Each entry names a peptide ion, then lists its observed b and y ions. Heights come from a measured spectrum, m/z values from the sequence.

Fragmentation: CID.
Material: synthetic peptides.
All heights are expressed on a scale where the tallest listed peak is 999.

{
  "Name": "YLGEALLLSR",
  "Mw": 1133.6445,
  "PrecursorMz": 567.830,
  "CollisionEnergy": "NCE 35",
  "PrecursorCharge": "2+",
  "peakList": [[175.119, 19, "y1"], [262.151, 140, "y2"], [277.155, 212, "b2"], [301.205, 3, "y5^2"], [334.176, 32, "b3"], [375.235, 178, "y3"], [401.245, 5, "y7^2"], [463.219, 105, "b4"], [486.298, 36, "y9^2"], [488.319, 211, "y4"], [534.256, 93, "b5"], [601.403, 157, "y5"], [647.340, 145, "b6"], [672.440, 211, "y6"], [760.424, 135, "b7"], [801.483, 46, "y7"], [858.504, 999, "y8"], [873.508, 144, "b8"], [960.540, 22, "b9"], [971.588, 29, "y9"]]
}

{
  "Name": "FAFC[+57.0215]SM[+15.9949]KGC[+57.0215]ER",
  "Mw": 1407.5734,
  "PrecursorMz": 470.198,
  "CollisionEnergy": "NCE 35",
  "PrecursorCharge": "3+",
  "peakList": [[175.119, 4, "y1"], [219.113, 89, "b2"], [261.110, 1, "y4^2"], [304.162, 2, "y2"], [325.158, 5, "y5^2"], [366.181, 9, "b3"], [398.676, 9, "y6^2"], [442.192, 39, "y7^2"], [444.691, 3, "b7^2"], [464.192, 11, "y3"], [473.202, 1, "b8^2"], [521.214, 10, "y4"], [522.207, 111, "y8^2"], [526.212, 7, "b4"], [553.217, 1, "b9^2"], [595.741, 999, "y9^2"], [613.244, 2, "b5"], [617.738, 1, "b10^2"], [631.260, 137, "y10^2"], [649.309, 2, "y5"], [760.279, 9, "b6"], [796.344, 1, "y6"], [883.376, 3, "y7"], [888.374, 1, "b7"], [945.396, 1, "b8"], [1043.407, 1, "y8"], [1105.426, 1, "b9"]]
}

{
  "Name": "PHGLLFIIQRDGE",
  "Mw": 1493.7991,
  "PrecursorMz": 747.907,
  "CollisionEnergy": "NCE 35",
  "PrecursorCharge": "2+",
  "peakList": [[235.119, 231, "b2"], [292.140, 57, "b3"], [320.109, 16, "y3"], [333.192, 23, "b6^2"], [359.180, 47, "y6^2"], [405.224, 165, "b4"], [446.276, 32, "b8^2"], [476.210, 282, "y4"], [489.256, 50, "y8^2"], [510.305, 48, "b9^2"], [518.309, 390, "b5"], [588.356, 309, "b10^2"], [602.340, 290, "y10^2"], [604.269, 385, "y5"], [645.870, 405, "b11^2"], [665.377, 643, "b6"], [674.380, 460, "b12^2"], [699.380, 441, "y12^2"], [717.353, 686, "y6"], [778.461, 354, "b7"], [830.437, 452, "y7"], [891.545, 262, "b8"], [977.505, 691, "y8"], [1019.604, 235, "b9"], [1090.589, 469, "y9"], [1175.705, 47, "b10"], [1203.673, 103, "y10"], [1260.695, 999, "y11"], [1290.732, 9, "b11"], [1347.753, 20, "b12"], [1397.754, 19, "y12"]]
}

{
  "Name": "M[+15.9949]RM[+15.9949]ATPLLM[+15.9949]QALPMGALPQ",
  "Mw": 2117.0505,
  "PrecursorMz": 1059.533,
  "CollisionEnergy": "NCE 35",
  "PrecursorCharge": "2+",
  "peakList": [[304.144, 2, "b2"], [357.213, 50, "y3"], [428.250, 1, "y4"], [451.179, 15, "b3"], [485.272, 6, "y5"], [522.216, 15, "b4"], [547.264, 8, "b9^2"], [611.293, 5, "b10^2"], [616.312, 8, "y6"], [623.264, 120, "b5"], [703.354, 15, "b12^2"], [713.365, 303, "y7"], [720.317, 8, "b6"], [817.400, 31, "b14^2"], [826.449, 52, "y8"], [833.401, 105, "b7"], [845.911, 27, "b15^2"], [881.430, 320, "b16^2"], [897.486, 79, "y9"], [937.972, 999, "b17^2"], [946.485, 120, "b8"], [986.015, 82, "y18^2"], [986.498, 237, "b18^2"], [1025.545, 36, "y10"], [1093.520, 46, "b9"], [1172.580, 66, "y11"], [1221.579, 35, "b10"], [1285.664, 50, "y12"], [1292.616, 64, "b11"], [1398.748, 7, "y13"], [1405.700, 529, "b12"], [1495.801, 167, "y14"], [1502.753, 7, "b13"], [1596.849, 21, "y15"], [1633.793, 47, "b14"], [1667.886, 7, "y16"], [1690.815, 11, "b15"], [1761.852, 90, "b16"], [1814.921, 7, "y17"], [1874.936, 388, "b17"], [1971.022, 5, "y18"], [1971.989, 7, "b18"]]
}